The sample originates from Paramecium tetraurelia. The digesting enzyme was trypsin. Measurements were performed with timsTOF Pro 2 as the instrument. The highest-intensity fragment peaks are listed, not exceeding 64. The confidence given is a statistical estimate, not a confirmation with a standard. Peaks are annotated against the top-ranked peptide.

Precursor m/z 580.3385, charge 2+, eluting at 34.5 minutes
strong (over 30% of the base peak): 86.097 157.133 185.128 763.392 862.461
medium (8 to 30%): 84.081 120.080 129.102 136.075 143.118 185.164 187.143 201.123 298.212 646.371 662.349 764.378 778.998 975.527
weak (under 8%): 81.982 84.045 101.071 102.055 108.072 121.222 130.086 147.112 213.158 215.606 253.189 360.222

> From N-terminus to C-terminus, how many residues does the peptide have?
It contains 13 residues.

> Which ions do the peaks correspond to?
{"84.081": "immonium K-17", "86.097": "immonium L/I", "129.102": "y1-18", "130.086": "y1-17", "147.112": "y1", "157.133": "a2", "185.128": "b2", "185.164": "IV-28 internal", "201.123": "VT internal", "213.158": "IV internal", "298.212": "b3", "360.222": "y4", "662.349": "y8", "763.392": "y9", "862.461": "y10"}

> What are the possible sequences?
IAIVTGSSAGVGK 0.99

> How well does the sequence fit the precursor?
We calculate m/z 580.3377, so the error is +1.4 ppm.

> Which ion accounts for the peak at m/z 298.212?
The peak at m/z 298.212 is assigned to b3, which represents the first 3 residues (IAI), charge 1+.

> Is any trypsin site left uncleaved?
None were missed.